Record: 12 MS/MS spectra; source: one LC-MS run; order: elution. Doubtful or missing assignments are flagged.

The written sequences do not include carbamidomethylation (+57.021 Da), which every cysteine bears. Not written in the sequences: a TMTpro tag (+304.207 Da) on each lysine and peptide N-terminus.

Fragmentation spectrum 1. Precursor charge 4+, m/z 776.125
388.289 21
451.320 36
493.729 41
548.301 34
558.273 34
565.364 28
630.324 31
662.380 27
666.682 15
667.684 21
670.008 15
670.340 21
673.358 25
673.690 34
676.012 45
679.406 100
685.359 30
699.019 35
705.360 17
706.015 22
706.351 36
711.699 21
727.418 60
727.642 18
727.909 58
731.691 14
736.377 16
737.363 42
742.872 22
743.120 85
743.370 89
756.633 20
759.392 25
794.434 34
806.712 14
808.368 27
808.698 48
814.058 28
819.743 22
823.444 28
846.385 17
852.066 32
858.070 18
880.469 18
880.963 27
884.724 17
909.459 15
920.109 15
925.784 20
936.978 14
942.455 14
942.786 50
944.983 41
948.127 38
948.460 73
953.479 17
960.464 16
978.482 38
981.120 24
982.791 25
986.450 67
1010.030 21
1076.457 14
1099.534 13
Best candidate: NEHGEDINKNEHS[+79.9663]DDNNK
Reliability: 99%
Modified residues: phosphorylation on S13; Cleavages seen: 13 of 17; Protein's organism: Plasmodium falciparum; Observed mass: 3100.471 Da
Assigned peaks: y3 (679.406); b6 (986.450); b15³⁺ isotope (808.698); b12³⁺ (676.012); b11²⁺ (944.983); b6²⁺ (493.729); y6-H3PO4 (978.482); y1 (451.320); y12³⁺ isotope (706.351); b2 (548.301); y4 (794.434); y7-H3PO4²⁺ (558.273); y16³⁺ (852.066); b11³⁺ (630.324); b3 (685.359); y2 (565.364); b9²⁺ (823.444); y3-NH3 (662.380); b15³⁺ (808.368); y12³⁺ (706.015); b10²⁺ (880.469); b16³⁺ (846.385); y5 (909.459); y6 (1076.457); b7 (1099.534)

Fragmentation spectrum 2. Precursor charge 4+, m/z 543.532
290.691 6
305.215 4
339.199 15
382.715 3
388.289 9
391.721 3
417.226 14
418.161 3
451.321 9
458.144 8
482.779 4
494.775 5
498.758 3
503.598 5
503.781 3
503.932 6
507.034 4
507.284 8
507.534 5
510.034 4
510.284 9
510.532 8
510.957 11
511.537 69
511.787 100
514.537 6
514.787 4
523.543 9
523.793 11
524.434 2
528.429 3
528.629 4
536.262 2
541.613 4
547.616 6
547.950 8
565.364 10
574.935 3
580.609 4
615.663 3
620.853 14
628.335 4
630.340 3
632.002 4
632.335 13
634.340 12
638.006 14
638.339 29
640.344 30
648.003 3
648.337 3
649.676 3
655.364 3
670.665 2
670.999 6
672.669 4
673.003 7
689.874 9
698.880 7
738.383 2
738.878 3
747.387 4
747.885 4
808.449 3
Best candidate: TRDSS[+79.9663]YIRNENK
Reliability: 98%
Modified residues: phosphorylation on S5; Cleavages seen: 7 of 11; Protein's organism: Plasmodium falciparum; Observed mass: 2170.099 Da
Assigned peaks: b3²⁺ (339.199); b5-H3PO4²⁺ (417.226); y7²⁺ (620.853); y2 (565.364); y1 (451.321); y9-H3PO4²⁺ (698.880); intact tag (305.215); y5²⁺ (482.779); b6-H3PO4²⁺ (498.758); y8-H3PO4²⁺ (655.364); y4 (808.449); b4²⁺ (382.715); b10³⁺ (536.262)

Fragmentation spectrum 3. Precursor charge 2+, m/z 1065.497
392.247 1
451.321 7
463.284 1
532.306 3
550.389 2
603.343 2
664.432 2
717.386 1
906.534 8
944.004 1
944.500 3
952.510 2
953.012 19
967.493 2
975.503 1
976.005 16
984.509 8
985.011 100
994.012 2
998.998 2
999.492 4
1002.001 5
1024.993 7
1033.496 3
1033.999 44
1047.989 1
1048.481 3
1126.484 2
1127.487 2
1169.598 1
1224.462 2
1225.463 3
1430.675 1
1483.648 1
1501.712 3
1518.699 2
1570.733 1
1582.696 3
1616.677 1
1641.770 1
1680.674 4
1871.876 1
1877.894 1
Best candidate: SAS[+79.9663]ANM[+15.9949]M[+15.9949]DNQNVK
Reliability: 90%
Modified residues: phosphorylation on S3, oxidation on M6 and oxidation on M7; Cleavages seen: 6 of 12; Protein's organism: Plasmodium falciparum; Observed mass: 2128.979 Da
Assigned peaks: y5 (906.534); y1 (451.321); b8 isotope (1225.463); precursor-CH4SO²⁺ (1033.496); b3-H3PO4 (532.306); b8-H3PO4 isotope (1127.487); b8 (1224.462); b8-H3PO4 (1126.484); y2 (550.389); y3 (664.432); b4-H3PO4 (603.343); b2 (463.284); b1 (392.247); b5-H3PO4 (717.386)

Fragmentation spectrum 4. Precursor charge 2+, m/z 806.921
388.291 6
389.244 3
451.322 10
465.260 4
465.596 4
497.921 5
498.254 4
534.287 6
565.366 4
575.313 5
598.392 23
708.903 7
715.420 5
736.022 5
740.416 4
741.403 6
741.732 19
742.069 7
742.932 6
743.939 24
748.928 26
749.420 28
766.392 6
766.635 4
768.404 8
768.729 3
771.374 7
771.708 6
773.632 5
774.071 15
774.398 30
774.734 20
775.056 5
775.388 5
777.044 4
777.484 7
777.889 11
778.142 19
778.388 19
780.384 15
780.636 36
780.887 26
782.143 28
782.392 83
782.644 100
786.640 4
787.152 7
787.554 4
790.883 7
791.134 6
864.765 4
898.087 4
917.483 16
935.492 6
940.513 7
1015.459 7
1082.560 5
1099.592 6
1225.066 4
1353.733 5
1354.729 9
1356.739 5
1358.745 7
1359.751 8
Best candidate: RNAS[+79.9663]SDFK
Reliability: 50%
Not ruled out: RNASS[+79.9663]DFK 40%
The fragments leave the site open.
Protein's organism: Plasmodium falciparum; Observed mass: 1611.827 Da
Assigned peaks (top candidate): y2 (598.392); b6-H3PO4 (917.483); y1 (451.322); y6-H3PO4 (940.513); b6 (1015.459); b4-H3PO4 (715.420)

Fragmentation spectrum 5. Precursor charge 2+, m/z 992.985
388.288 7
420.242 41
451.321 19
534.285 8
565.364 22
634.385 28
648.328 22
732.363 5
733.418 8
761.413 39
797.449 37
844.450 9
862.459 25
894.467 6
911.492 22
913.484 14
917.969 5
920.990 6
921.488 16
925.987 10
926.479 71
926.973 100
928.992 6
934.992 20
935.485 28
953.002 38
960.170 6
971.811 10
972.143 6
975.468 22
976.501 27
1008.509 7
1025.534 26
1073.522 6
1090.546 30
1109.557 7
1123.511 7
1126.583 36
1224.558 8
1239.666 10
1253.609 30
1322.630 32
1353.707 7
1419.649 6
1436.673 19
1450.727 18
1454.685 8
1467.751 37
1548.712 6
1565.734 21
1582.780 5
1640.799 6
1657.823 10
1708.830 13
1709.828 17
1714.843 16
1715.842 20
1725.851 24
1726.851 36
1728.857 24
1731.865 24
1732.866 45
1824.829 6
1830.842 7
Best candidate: DNNLTNNYS[+79.9663]NK
Reliability: 99%
Modified residues: phosphorylation on S9; Cleavages seen: 10 of 10; Protein's organism: Plasmodium falciparum; Observed mass: 1983.955 Da
Assigned peaks: b1 (420.242); b4 (761.413); y10-H3PO4 (1467.751); y4-H3PO4 (797.449); y7-H3PO4 (1126.583); b9-H3PO4 (1322.630); b7 (1090.546); b8 (1253.609); y3-H3PO4 (634.385); b6 (976.501); y6-H3PO4 (1025.534); b5 (862.459); y2 (565.364); b3 (648.328); y5-H3PO4 (911.492); y10 (1565.734); b10-H3PO4 (1436.673); y1 (451.321); y8-H3PO4 (1239.666); b5-H2O (844.450); b2 (534.285); y7 (1224.558); a4 (733.418); y6 (1123.511); y9-H3PO4 (1353.707); b7-NH3 (1073.522); y10-NH3 (1548.712); y3 (732.363)

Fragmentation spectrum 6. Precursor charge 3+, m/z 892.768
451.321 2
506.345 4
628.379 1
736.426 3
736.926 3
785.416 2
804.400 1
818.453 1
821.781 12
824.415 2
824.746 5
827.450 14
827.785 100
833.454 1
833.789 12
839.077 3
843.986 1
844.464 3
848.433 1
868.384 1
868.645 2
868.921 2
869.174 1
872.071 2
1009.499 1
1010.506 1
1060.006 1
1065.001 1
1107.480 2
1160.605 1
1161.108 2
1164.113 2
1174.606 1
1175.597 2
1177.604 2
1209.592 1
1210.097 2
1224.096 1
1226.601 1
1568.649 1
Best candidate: RS[+79.9663]NYSDFS[+79.9663]EDQKK
Reliability: 55%
Not ruled out: RSNYS[+79.9663]DFS[+79.9663]EDQKK 25%; RSNY[+79.9663]SDFS[+79.9663]EDQKK 5%
The fragments leave the site open.
Protein's organism: Plasmodium falciparum; Observed mass: 2675.282 Da
Assigned peaks (top candidate): y3²⁺ (506.345); y7-H3PO4²⁺ isotope (736.926); y7-H3PO4²⁺ (736.426); y1 (451.321); b6 (1107.480); y7²⁺ (785.416); b6-H3PO4 isotope (1010.506); b6-H3PO4 (1009.499); y5²⁺ (628.379)

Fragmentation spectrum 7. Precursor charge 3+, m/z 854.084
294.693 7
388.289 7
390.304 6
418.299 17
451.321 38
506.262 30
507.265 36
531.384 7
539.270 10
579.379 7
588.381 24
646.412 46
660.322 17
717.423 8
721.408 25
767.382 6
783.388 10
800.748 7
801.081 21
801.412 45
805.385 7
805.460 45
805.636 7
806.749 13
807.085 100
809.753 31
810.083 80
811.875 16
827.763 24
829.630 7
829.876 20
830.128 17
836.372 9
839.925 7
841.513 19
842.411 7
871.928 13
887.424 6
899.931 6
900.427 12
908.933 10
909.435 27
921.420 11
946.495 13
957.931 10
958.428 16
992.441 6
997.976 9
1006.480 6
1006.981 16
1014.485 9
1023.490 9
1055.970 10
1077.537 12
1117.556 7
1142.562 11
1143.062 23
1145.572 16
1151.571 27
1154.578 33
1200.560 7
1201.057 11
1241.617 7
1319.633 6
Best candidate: IIDTS[+79.9663]NNVNQMNDEHK
Reliability: 65%
Not ruled out: IIDT[+79.9663]SNNVNQMNDEHK 30%
The fragments leave the site open.
Protein's organism: Plasmodium falciparum; Observed mass: 2559.230 Da
Assigned peaks (top candidate): b3 (646.412); y1 (451.321); y2 (588.381); y8²⁺ (660.322); b1 (418.299); y13²⁺ isotope (958.428); y5 (946.495); y6 (1077.537); y6²⁺ (539.270); y13²⁺ (957.931); y13-H3PO4²⁺ (908.933); y3 (717.423); b2 (531.384); b8 (1241.617); y2²⁺ (294.693); y8 (1319.633); b15-H3PO4²⁺ (1006.480); a1 (390.304)

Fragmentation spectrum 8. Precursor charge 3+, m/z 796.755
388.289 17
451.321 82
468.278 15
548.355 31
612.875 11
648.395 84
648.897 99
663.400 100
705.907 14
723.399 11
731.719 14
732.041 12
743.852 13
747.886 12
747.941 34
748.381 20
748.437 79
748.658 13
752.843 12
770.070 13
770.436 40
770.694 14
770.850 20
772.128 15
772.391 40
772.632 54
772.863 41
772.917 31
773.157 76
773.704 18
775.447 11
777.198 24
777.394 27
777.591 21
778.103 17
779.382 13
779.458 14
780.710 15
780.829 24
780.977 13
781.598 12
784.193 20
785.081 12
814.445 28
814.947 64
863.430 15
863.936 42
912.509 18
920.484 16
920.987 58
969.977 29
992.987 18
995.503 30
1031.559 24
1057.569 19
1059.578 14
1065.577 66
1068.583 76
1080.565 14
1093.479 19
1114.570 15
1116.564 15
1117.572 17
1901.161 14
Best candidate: YT[+79.9663]ESIDAEKPDK
Reliability: 50%
Not ruled out: YTES[+79.9663]IDAEKPDK 45%
The fragments leave the site open.
Protein's organism: Plasmodium falciparum; Observed mass: 2387.243 Da
Assigned peaks (top candidate): y3 (663.400); y6²⁺ isotope (648.897); y6²⁺ (648.395); y1 (451.321); y4²⁺ (548.355); b6-H3PO4 (995.503); b9-H3PO4²⁺ (814.445); b6 (1093.479); b11-H3PO4²⁺ (920.484); b1 (468.278); b9²⁺ (863.430); y7²⁺ (705.907); y5²⁺ (612.875)

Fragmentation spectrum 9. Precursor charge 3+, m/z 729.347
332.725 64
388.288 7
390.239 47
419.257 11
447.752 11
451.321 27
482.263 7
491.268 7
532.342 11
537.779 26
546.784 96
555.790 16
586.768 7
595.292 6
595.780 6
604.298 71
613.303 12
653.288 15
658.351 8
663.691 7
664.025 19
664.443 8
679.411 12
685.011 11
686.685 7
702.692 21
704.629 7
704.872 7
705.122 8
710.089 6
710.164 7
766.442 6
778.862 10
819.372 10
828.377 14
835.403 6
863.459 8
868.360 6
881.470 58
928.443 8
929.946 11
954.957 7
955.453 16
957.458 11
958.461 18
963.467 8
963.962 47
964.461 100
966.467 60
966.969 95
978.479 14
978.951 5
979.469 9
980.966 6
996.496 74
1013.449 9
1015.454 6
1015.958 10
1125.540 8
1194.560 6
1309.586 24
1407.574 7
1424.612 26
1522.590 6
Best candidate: NLFSDDES[+79.9663]DDGRK
Reliability: 99%
Modified residues: phosphorylation on S8; Cleavages seen: 11 of 12; Protein's organism: Plasmodium falciparum; Observed mass: 2185.019 Da
Assigned peaks: y7-H3PO4²⁺ (546.784); b6 (996.496); y8-H3PO4²⁺ (604.298); y3²⁺ (332.725); b5 (881.470); y4²⁺ (390.239); y1 (451.321); b10-H3PO4 (1424.612); b9-H3PO4 (1309.586); y8²⁺ (653.288); b6-H2O (978.479); b3 (679.411); b2 (532.342); y5²⁺ (447.752); b1 (419.257); y11-H3PO4²⁺ (778.862); b12-H3PO4²⁺ (819.372); b6-NH3 (979.469); b5-H2O (863.459); b7 (1125.540); y3 (664.443); y6-H3PO4²⁺ (482.263); y7-H2O²⁺ (586.768); b9 (1407.574); b12²⁺ (868.360); b8-H3PO4 (1194.560); b4 (766.442); y12-H3PO4²⁺ (835.403); b10 (1522.590)

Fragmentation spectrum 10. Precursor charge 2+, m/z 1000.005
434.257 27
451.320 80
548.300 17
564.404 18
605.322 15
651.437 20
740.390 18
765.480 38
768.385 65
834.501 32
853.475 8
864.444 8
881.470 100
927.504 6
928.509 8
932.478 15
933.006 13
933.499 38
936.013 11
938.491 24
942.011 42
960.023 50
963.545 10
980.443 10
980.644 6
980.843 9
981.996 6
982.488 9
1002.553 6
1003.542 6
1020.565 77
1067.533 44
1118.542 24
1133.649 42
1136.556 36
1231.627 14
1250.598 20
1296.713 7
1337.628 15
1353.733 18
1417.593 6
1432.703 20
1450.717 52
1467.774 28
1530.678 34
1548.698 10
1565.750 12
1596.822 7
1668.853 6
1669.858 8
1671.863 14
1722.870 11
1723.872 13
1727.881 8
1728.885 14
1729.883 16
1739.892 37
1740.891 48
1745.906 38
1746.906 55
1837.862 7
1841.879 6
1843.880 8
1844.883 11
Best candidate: ENGYLGES[+79.9663]NSIK
Reliability: 98%
Modified residues: phosphorylation on S8; Cleavages seen: 11 of 11; Protein's organism: Plasmodium falciparum; Observed mass: 1997.995 Da
Assigned peaks: b5 (881.470); y1 (451.320); y7-H3PO4 (1020.565); b4 (768.385); b11-H3PO4 (1450.717); b7 (1067.533); y8-H3PO4 (1133.649); y4 (765.480); b8-H3PO4 (1136.556); b11-H2O (1530.678); y5-H3PO4 (834.501); y11-H3PO4 (1467.774); b1 (434.257); y7 (1118.542); b6 (938.491); y3 (651.437); b9-H3PO4 (1250.598); y10-H3PO4 (1353.733); a4 (740.390); y2 (564.404); b2 (548.300); b3 (605.322); y5 (932.478); b10-H3PO4 (1337.628); y8 (1231.627); y11 (1565.750); b11 (1548.698); y6-H3PO4 (963.545); b5-NH3 (864.444); a5 (853.475); y9-H3PO4 (1296.713); b10-H2O (1417.593)

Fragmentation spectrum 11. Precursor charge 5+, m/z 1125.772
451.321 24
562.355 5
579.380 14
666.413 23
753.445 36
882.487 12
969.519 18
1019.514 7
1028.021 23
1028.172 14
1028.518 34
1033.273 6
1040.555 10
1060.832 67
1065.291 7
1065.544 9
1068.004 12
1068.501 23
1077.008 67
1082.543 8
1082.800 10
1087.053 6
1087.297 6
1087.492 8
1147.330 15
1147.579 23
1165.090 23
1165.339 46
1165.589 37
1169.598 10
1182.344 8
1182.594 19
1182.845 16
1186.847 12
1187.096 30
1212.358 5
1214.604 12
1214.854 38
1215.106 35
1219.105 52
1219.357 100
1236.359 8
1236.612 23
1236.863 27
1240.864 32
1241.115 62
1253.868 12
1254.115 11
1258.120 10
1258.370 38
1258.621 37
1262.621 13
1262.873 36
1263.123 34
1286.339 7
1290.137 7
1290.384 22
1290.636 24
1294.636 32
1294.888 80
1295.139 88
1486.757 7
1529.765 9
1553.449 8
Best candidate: SSETTNETVTDIEENKNEVKGEEHLQGSEQSIEASESSQK
Reliability: 60%
Observed mass: 5623.824 Da
Assigned peaks: y4 (753.445); y1 (451.321); y3 (666.413); y6 (969.519); y2 (579.380); y5 (882.487); y7 (1040.555); y8 (1169.598); y2-NH3 (562.355)

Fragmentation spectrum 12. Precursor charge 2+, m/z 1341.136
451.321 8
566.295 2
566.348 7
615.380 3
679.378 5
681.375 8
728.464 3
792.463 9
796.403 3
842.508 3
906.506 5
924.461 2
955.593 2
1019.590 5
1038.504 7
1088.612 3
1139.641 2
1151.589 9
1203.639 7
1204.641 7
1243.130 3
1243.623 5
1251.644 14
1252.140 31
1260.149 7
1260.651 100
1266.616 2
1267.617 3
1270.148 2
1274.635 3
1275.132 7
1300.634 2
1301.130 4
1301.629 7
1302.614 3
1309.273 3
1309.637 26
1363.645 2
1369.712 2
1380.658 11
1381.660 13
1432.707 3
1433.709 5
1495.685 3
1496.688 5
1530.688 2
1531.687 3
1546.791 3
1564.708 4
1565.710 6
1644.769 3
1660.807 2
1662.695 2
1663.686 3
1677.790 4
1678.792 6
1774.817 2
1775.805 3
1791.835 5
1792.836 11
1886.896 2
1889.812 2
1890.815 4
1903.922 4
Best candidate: M[+15.9949]NIINLS[+79.9663]DNDINQDDDK
Reliability: 99%
Modified residues: oxidation on M1 and phosphorylation on S7; Cleavages seen: 15 of 16; Protein's organism: Plasmodium falciparum; Observed mass: 2680.257 Da
Assigned peaks: y9 isotope (1381.660); y9 (1380.658); y7 (1151.589); b4 (792.463); y1 (451.321); y3 (681.375); b8-H3PO4 isotope (1204.641); y6 (1038.504); y2 (566.348); b8-H3PO4 (1203.639); y12-H3PO4 isotope (1678.792); y11-H3PO4 isotope (1565.710); b6 (1019.590); b10-H3PO4 isotope (1433.709); y13-H3PO4 (1791.835); b3 (679.378); y10 isotope (1496.688); b5 (906.506); y13 isotope (1890.815); y11-H3PO4 (1564.708); y12-H3PO4 (1677.790); b7-H3PO4 (1088.612); b10 isotope (1531.687); b10-H3PO4 (1432.707); y11 isotope (1663.686); b4-CH4SO (728.464); b3-CH4SO (615.380); y4 (796.403); y8 isotope (1267.617); y10 (1495.685); b5-CH4SO (842.508); y8 (1266.616); y11 (1662.695); b10 (1530.688); y9-NH3 (1363.645); y13 (1889.812); b6-CH4SO (955.593); y5 (924.461); b2 (566.295)

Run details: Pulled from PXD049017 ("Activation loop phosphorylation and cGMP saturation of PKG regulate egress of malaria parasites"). Source organism: Plasmodium falciparum 3D7. Conditions of this sample: strain: 3D7; material: schizonts; treatment: compound 2 for 2 h then washout for 15 min; extract: phosphopeptides (SMOAC TiO2 and Fe-NTA), high pH reversed-phase fraction; tmt mix: PKG-GFP control, pkg T695A and pkg T695E lines (rapamycin treated), 3 biological x 2 technical replicates; fraction: 4. The protein sample was treated with trypsin for digestion. Fragmentation: CID; instrument: Orbitrap Eclipse.